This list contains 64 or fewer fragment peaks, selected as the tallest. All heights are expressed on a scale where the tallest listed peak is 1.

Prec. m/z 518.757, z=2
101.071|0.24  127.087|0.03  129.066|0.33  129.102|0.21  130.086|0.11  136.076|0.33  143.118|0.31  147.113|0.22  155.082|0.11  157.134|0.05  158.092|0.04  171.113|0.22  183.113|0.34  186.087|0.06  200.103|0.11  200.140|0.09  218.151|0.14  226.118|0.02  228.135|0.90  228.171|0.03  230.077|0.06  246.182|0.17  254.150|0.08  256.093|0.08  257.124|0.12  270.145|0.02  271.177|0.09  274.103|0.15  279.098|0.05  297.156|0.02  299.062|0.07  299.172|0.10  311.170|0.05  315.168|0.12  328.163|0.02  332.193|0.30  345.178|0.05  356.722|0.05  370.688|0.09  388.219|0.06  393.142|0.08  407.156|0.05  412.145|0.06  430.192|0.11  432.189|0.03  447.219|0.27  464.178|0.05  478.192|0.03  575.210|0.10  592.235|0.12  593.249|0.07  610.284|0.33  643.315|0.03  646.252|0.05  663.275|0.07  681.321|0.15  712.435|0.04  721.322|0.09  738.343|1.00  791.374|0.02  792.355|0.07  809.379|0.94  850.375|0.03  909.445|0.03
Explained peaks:
a2	101.071
b2	129.066
y1-H2O	129.102
y1-NH3	130.086
imm(Y)	136.076
int. AV-CO	143.118
y1	147.113
int. NA-CO	158.092
int. AV	171.113
int. NA	186.087
int. AGA	200.103
a3	200.140
y2	218.151
b3	228.135
int. DN	230.077
a4	271.177
int. YD	279.098
b4	299.172
y3-NH3	315.168
y3	332.193
int. YDN	393.142
int. GAYD	407.156
y4-NH3	430.192
y4	447.219
int. AYDN	464.178
y5	610.284
y6	681.321
y7-NH3	721.322
y7	738.343
y8-H2O	791.374
y8-NH3	792.355
y8	809.379
Best match: GAVAGAYDNAK
Confidence in the match: confident, 99%
Molecular formula: C44H69N13O16 | Share of listed intensity explained: 76% | Bonds covered: 9 of 10 | Source protein: Uncharacterized protein (D9Q98_008180, A0A9D4YSZ8) | Position in protein: 589-599 | Observed mass: 1035.499 Da | Order taken from the database: G1-A2

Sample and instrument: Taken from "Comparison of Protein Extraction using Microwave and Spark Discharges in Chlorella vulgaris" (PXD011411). The analysed material came from Chlorella vulgaris. The study compares protein extraction from the green alga Chlorella vulgaris by classical microwave treatment and by a self-developed spark discharge (plasma), and looks at protein modifications to judge which method is gentler. Proteins were recovered from the supernatant and the pellet, processed either directly after treatment or after 2 h incubation on ice. Sample conditions: material: whole cells; treatment: spark discharge; extract: pellet; time: directly processed. The peptides result from digestion with trypsin. These are HCD spectra acquired on Q Exactive.